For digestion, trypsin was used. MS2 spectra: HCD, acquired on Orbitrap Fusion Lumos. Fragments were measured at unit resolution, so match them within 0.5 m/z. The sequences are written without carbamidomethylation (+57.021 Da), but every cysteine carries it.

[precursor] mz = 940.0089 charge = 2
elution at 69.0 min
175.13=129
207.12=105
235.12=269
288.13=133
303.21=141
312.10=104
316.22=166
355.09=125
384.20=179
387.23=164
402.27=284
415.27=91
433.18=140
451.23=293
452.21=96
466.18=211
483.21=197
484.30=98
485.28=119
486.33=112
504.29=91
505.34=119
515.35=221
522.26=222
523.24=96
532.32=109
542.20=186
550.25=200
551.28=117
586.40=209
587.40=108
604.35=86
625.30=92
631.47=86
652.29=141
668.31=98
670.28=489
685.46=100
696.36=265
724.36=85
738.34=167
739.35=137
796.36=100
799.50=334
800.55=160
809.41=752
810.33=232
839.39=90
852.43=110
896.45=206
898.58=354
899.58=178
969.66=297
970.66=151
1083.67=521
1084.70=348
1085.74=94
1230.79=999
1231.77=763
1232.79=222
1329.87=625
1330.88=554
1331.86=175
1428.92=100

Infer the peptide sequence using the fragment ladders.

Charge 2+ and m/z 940.0089 put the neutral mass of the precursor at 1878.003 Da.

We read the y series from the C-terminus, starting from water plus a proton (19.018):
y1 175.13: +156.11 = R
y2 303.21: +128.08 = K/Q
y3 402.27: +99.06 = V
y4 515.35: +113.08 = L/I
y5 586.40: +71.05 = A
y6 685.46: +99.06 = V
y7 799.50: +114.04 = N
y8 898.58: +99.08 = V
y9 969.66: +71.08 = A
y10 1083.67: +114.01 = N
y11 1230.79: +147.12 = F
y12 1329.87: +99.08 = V
y13 1428.92: +99.05 = V
From the end of the y ladder to the whole peptide (MH+): 450.09 = residues not identified by this step

b series from the N-terminal end, starting value H+ (1.007):
b2 235.12: +234.11 = a gap (could be A + Y, or F + S, or H + P, or M(+15.99) + S, in either order)
b4 451.23: +216.11 = a gap (could be D + T, or E + S, in either order)
b5 550.25: +99.02 = V
b7 796.36: +246.11 = a gap (could be D + M, or F + V, or M(+15.99) + V, in either order)

Putting the steps together: (234.11 Da)(216.11 Da)VVFNAVNVALV(K/Q)R. This is not a full sequence. Any L could be I.

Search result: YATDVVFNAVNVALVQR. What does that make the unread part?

234.11 Da is YA, whose residues add up to 234.100.
216.11 Da is TD, whose residues add up to 216.075.
Peptide mass: 1878.000 Da (calculated).

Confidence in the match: confident, 99%
Peak identities: 1230.79 [y11], 1231.77 [y11 M+1], 1329.87 [y12], 1330.88 [y12 M+1], 1083.67 [y10], 898.58 [y8], 1084.70 [y10 M+1], 799.50 [y7], 969.66 [y9], 451.23 [b4], 402.27 [y3], 235.12 [b2], 522.26 [a5], 515.35 [y4], 586.40 [y5], 550.25 [b5], 384.20 [y3-H2O], 899.58 [y8 M+1], 800.55 [y7 M+1], 970.66 [y9 M+1], 303.21 [y2], 433.18 [b4-H2O], 175.13 [y1], 485.28 [y9++], 532.32 [b5-H2O], 587.40 [y5 M+1], 207.12 [a2], 685.46 [y6], 1428.92 [y13], 796.36 [b7], 452.21 [b4 M+1]